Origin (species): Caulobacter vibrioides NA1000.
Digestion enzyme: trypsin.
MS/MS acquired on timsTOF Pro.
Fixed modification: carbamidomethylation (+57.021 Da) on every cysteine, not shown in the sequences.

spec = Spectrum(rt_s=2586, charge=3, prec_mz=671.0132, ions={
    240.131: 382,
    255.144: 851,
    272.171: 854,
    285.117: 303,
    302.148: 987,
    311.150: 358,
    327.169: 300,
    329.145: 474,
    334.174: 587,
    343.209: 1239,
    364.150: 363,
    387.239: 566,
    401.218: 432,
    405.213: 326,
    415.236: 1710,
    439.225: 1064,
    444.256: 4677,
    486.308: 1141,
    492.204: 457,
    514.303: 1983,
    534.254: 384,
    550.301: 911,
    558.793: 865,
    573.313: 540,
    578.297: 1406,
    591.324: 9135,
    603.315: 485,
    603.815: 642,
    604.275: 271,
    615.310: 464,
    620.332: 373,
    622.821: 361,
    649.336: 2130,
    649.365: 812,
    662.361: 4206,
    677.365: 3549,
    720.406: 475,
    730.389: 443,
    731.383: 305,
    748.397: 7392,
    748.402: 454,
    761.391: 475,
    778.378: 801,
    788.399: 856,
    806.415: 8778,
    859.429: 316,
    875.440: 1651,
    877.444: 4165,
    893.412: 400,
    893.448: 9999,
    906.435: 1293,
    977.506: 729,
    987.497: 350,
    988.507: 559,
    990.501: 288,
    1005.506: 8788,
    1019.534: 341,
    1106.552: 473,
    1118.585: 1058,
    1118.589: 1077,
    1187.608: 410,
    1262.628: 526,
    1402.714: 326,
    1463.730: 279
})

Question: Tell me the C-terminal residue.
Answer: Arginine (R)

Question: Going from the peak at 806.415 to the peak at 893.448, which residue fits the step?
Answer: Here the gap is 87.033, a match for serine (S) with its residue mass of 87.032.

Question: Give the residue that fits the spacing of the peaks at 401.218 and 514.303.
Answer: Between the peaks lies a gap of 113.085, matching leucine or isoleucine (L/I), for which the residue mass is 113.084.

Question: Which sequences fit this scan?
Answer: VPFGLYAEQLSGSAFTAPR, 0.98

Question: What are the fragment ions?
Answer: 255.144 y(2)-NH3, 272.171 y(2), 302.148 int. PFG, 329.145 int. AEQ, 334.174 int. GLY, 343.209 y(3), 364.150 int. YAE, 401.218 b(4), 405.213 int. GLYA, 415.236 int. PFGL, 444.256 y(4), 486.308 a(5), 514.303 b(5), 558.793 y(11)-H2O++, 573.313 y(5)-H2O, 578.297 int. PFGLY, 591.324 y(5), 649.336 int. PFGLYA, 662.361 y(6), 677.365 b(6), 720.406 a(7), 730.389 b(7)-H2O, 731.383 y(7)-H2O, 748.402 b(7), 788.399 y(8)-H2O, 806.415 y(8), 859.429 b(8)-H2O, 875.440 y(9)-H2O, 877.444 b(8), 893.448 y(9), 977.506 a(9), 987.497 b(9)-H2O, 1005.506 b(9), 1118.589 b(10), 1187.608 b(11)-H2O

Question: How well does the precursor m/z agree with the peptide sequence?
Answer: Calc. m/z 671.0143, error -1.6 ppm.

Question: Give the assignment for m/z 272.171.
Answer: m/z: 272.171 | Ion: y(2) | Description: the last 2 residues (PR), charge 1+

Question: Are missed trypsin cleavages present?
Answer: None.